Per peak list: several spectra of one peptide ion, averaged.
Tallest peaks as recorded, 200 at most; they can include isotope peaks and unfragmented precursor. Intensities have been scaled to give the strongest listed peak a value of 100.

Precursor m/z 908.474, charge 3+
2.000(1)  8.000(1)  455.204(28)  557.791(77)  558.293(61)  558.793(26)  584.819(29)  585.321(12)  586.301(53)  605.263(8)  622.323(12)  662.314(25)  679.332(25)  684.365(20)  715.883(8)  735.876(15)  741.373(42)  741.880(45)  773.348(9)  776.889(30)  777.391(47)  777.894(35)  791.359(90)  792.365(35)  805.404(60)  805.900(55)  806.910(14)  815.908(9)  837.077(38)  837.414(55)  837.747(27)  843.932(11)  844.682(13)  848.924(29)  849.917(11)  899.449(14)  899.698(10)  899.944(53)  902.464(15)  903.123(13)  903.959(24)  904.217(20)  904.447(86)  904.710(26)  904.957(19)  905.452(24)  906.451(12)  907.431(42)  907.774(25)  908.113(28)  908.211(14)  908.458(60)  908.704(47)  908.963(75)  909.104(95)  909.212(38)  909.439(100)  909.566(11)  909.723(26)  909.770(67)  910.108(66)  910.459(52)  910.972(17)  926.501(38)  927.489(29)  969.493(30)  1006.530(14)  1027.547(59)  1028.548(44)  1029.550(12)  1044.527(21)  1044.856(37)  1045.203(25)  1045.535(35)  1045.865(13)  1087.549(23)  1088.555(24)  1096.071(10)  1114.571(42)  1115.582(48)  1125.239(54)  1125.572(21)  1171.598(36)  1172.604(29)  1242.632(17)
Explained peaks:
- 662.314: y5
- 791.359: y6 +E
- 904.447: y7 +I
- 1114.571: y9 +PI
- 557.791: y9(2+)
- 1171.598: y10 +G
- 586.301: y10(2+)
- 1242.632: y11 +A
- 679.332: y12(2+) +D
- 735.876: y13(2+) +L
- 848.924: y15(2+) +PE
- 899.449: y16(2+) +T
- 926.501: b9
- 1027.547: b10 +T
- 741.373: b14(2+)
- 776.889: b15(2+) +A
- 805.404: b16(2+) +G
- 910.459: b18(2+) +PI
- 773.348: y6-18
- 902.464: p-18(3+)
- 908.458: p(3+)
- 455.204: internal-PELD
- 558.293: y9(2+) 13C
- 558.793: y9(2+) 13C2
- 741.880: b14(2+) 13C
- 777.391: b15(2+) 13C
- 777.894: b15(2+) 13C2
- 792.365: y6 13C
- 805.900: b16(2+) 13C
- 905.452: y7 13C
- 906.451: y7 13C2
- 910.972: b18(2+) 13C
- 927.489: b9 13C
- 1028.548: b10 13C
- 1029.550: b10 13C2
- 1115.582: y9 13C
- 1172.604: y10 13C
Proposed sequence: LIGATSHFVTPELDAGPIIEQMVER
Certainty: probable, 90%
Modifications: none
Formula: C121H195N31O38S
Matched intensity: 51%
Order taken from the database: L1-V9, P11-E12, P17-I18, Q21-R25

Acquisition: Species sampled: Zea mays. Acquired with CID fragmentation.